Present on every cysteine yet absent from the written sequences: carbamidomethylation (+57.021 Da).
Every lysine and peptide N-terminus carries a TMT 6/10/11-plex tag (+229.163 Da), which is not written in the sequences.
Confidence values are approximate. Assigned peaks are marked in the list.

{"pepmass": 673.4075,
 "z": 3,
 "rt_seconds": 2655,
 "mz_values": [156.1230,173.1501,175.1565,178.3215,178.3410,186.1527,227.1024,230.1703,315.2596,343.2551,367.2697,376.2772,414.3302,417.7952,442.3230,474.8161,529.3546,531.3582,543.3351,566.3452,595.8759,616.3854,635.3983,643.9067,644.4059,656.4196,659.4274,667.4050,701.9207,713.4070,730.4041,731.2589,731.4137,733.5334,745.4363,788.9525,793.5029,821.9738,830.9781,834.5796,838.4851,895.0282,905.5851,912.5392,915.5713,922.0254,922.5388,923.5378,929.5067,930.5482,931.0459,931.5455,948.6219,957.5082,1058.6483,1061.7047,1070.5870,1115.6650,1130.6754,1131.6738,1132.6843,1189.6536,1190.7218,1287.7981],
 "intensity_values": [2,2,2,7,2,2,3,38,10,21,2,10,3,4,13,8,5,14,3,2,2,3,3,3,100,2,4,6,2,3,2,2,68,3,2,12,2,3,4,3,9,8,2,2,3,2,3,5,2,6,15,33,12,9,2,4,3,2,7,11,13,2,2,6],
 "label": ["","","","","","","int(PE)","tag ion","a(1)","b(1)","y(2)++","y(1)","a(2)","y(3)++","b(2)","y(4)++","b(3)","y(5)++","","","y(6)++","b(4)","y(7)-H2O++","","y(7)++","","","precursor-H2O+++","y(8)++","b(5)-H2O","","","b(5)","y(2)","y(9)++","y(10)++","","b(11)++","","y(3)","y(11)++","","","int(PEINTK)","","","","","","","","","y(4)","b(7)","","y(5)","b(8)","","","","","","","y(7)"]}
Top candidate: LVSSDPEINTKK
Estimated probability: 0.99
Not ruled out: none
PTMs: only the fixed ones
Molecular formula: C81[13C]12H159N18[15N]3O27
Explained intensity: 71%
Bonds covered: 11 of 11
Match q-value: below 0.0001
Protein match: Nuclear migration protein nudC (NUDC, Q9Y266)
Location: 257-268
Precursor neutral mass: 2017.201 Da
Stretches of unproven order: none

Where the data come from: Sample source (organism): Homo sapiens. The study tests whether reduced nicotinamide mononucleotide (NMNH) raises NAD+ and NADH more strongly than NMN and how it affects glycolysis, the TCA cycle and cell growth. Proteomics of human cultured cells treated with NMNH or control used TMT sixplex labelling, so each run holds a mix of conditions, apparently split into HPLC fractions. Cleavage enzyme: trypsin. Instrument: Orbitrap Fusion Lumos, HCD.